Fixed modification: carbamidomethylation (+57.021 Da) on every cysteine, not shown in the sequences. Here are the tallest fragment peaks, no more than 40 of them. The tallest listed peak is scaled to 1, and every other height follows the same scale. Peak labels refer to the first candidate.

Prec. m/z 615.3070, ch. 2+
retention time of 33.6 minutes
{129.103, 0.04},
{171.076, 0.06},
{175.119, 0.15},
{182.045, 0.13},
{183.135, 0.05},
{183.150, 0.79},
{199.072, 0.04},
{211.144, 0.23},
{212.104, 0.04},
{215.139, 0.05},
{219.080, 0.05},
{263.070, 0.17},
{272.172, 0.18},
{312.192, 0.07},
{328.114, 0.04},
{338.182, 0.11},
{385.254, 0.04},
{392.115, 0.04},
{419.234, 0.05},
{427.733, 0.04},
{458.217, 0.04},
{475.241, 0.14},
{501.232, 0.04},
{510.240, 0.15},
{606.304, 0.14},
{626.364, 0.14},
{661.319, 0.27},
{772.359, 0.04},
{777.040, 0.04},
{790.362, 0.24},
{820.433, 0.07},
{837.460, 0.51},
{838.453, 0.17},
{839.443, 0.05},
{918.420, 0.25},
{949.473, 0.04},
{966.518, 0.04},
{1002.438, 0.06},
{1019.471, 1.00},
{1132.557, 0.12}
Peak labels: 175.119 y1, 183.150 a2, 211.144 b2, 215.139 IT internal, 312.192 b3, 338.182 y2, 458.217 y3-NH3, 475.241 y3, 501.232 y7-H2O^2+, 510.240 y7^2+, 606.304 parent-H2O^2+, 661.319 y4, 772.359 y5-H2O, 790.362 y5, 918.420 y6, 1002.438 y7-NH3, 1019.471 y7, 1132.557 y8
Possible identities:
1) PITQEWHYR [0.99]
Formula: C57H80N16O15
Calculated monoisotopic mass: 1228.5989 Da
Matched intensity: 66%
From protein: Oxysterol-binding protein-related protein 5 (OSBPL5, Q9H0X9)
Location: 700-708
Protein's organism: Homo sapiens
Precursor neutral mass: 1228.599 Da
Order not fixed by the main ion series: none

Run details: Origin (species): Homo sapiens. Fragmentation used: HCD.